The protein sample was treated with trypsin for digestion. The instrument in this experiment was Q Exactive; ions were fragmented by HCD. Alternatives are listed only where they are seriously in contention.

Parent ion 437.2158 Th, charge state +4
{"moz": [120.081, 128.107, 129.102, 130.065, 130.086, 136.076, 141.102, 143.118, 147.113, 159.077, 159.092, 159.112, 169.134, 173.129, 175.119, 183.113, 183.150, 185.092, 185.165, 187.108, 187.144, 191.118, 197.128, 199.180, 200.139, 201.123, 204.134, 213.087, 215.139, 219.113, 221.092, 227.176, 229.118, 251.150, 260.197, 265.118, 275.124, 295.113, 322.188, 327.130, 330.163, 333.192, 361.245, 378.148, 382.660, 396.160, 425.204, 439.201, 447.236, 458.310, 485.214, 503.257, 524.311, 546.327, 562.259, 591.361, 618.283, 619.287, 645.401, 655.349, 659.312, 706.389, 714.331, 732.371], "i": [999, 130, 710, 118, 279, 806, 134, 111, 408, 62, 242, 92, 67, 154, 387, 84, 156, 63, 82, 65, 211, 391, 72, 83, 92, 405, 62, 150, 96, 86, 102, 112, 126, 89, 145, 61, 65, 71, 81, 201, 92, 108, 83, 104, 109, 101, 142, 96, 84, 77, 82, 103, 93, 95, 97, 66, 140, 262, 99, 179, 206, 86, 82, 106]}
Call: YGGPN(+0.98)HHLPLPDNWK, high, 90%
Mods: deamidation on N5 | Molecular formula: C81H112N22O22 | Precursor mass error: +1.1 ppm | Backbone bonds with an ion: 8 of 14 | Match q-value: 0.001 | Neutral mass: 1744.834 Da
Marked peaks:
136.076	imm. Y
129.102	y(1)-H2O+
147.113	y(1)+
130.086	y(1)-NH3+
159.092	imm. W
659.312	y(5)+
327.130	internal PDN
382.660	b(7)++
333.192	y(2)+
221.092	b(2)+
562.259	y(4)+
439.201	b(8)++
330.163	y(5)++
447.236	y(3)+